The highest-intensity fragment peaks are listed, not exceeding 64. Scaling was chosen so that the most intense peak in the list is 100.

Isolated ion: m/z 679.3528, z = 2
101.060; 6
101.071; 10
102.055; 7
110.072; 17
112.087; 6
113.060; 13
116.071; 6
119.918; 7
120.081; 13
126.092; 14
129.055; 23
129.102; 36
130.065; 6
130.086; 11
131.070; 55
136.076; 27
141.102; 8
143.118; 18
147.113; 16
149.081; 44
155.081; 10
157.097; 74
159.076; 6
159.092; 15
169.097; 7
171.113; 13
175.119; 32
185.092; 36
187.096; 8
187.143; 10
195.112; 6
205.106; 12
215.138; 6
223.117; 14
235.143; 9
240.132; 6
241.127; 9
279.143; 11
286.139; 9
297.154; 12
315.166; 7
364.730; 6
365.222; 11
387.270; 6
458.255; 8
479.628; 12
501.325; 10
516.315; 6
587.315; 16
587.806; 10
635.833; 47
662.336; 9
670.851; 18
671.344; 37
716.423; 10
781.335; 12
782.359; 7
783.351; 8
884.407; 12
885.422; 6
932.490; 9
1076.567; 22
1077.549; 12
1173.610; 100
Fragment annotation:
102.055 → imm(E)
112.087 → imm(R-NH3)
157.097 → a2
175.119 → y1
185.092 → b2
387.270 → y3
516.315 → y4
587.315 → y11^2
635.833 → y12^2
716.423 → y6
932.490 → y8
1076.567 → y10
1173.610 → y11
Sequence: SPPGSSETVELVR, very high, 99%
PTMs: none; Calculated monoisotopic mass: 1356.6885 Da; From protein: BCL-6 corepressor-like protein 1 (BCORL1, Q5H9F3)

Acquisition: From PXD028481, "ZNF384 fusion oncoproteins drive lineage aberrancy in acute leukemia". The sample is from Homo sapiens. Enzyme: trypsin. Fragment spectra were generated by HCD and measured on Q Exactive.